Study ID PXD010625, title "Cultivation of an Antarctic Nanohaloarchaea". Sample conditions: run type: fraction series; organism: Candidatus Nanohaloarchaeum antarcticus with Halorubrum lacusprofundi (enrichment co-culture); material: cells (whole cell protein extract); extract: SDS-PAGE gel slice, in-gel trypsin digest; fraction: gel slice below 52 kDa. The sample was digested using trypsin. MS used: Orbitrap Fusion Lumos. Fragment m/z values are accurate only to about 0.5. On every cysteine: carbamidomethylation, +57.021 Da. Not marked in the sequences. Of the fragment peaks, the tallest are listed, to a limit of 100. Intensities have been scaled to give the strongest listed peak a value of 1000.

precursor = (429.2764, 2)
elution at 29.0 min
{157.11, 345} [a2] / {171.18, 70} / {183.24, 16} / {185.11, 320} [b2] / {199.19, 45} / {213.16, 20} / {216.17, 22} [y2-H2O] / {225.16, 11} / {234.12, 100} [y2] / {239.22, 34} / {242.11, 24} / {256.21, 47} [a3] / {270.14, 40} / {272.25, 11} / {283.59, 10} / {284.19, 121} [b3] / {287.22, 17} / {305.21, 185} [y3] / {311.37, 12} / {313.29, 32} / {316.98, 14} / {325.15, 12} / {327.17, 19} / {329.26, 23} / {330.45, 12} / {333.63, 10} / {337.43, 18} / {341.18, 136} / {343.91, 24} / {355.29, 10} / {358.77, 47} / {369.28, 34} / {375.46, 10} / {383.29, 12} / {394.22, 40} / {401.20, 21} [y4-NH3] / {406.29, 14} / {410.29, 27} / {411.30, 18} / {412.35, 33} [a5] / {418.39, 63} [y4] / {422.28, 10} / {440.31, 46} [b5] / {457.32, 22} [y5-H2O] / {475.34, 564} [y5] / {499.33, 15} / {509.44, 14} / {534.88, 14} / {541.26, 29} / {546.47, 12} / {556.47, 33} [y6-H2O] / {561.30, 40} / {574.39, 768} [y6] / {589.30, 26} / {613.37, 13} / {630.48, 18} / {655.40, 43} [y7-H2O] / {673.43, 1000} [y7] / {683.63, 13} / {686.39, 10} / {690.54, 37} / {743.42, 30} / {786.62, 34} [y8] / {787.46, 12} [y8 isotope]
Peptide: ALVVGIASK - very high, 99%
Chemical formula: C39H72N10O11
Calculated monoisotopic mass: 856.5382 Da
Precursor mass error: +0.1 ppm
Backbone bonds with an ion: 7 of 8
Residues the ladder does not order: S8-K9